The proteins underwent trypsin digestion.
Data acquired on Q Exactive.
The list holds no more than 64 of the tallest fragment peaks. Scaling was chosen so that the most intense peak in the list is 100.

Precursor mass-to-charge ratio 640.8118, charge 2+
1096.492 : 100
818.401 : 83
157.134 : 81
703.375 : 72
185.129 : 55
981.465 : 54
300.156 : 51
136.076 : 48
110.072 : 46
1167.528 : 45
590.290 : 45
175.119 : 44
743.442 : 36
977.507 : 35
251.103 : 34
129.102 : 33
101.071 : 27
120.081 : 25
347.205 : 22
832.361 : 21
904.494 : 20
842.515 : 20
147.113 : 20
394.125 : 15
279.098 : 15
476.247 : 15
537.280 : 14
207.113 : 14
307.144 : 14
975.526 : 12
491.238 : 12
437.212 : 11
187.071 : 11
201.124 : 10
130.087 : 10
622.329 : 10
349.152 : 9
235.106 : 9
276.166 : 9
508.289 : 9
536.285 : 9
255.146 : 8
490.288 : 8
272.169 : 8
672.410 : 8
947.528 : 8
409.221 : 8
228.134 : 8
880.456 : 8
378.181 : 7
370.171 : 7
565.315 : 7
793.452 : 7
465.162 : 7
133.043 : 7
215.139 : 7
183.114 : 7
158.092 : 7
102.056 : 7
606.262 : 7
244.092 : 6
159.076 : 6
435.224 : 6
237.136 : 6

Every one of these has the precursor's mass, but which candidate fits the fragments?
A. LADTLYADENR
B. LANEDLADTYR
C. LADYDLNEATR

C, peptide LADYDLNEATR. A count of matched b and y ions gives 7 for A, 4 for B and 13 for C.

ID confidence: firm, 99%
Peak labels:
102.06,immonium E
136.08,immonium Y
157.13,a(2)
158.09,y(1)-NH3
159.08,int AD-CO
175.12,y(1)
185.13,b(2)
187.07,int AD
228.13,int LN
244.09,int NE
251.10,int DY-CO
276.17,y(2)
279.10,int DY
300.16,b(3)
347.21,y(3)
394.13,int DYD
465.16,int ADYD
476.25,y(4)
491.24,y(8)++
590.29,y(5)
703.38,y(6)
818.40,y(7)
981.47,y(8)
1096.49,y(9)
1167.53,y(10)